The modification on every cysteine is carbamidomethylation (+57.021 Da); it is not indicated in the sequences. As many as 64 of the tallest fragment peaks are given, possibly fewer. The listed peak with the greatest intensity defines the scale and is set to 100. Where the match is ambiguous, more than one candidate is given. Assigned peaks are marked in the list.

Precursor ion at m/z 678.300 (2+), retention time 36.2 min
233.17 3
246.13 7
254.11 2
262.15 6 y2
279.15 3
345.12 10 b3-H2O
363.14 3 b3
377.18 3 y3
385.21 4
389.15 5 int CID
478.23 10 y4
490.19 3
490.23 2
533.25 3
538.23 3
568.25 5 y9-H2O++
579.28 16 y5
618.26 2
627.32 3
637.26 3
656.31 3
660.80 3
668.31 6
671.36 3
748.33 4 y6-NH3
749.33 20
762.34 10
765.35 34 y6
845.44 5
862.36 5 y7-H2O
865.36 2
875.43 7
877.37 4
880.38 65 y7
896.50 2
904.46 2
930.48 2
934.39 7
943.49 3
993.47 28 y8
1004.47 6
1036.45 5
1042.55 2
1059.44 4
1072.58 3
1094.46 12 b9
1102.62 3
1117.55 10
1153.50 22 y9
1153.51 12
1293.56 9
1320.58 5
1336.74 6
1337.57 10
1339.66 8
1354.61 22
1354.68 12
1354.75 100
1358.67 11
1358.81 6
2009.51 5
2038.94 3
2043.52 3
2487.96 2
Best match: TTCIDWTTDSR [confident, 99%]
Modified residues: only the fixed ones
Calculated monoisotopic mass: 1354.5823 Da
Explained intensity: 38%
Cleavages seen: 8 of 10
Order taken from the database: S10-R11

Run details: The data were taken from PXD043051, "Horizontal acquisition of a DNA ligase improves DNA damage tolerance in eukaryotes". Origin (species): Adineta vaga. The sample: material: whole animal soluble protein extract. Enzymatic digestion was performed using trypsin. Analysis was carried out on timsTOF Pro.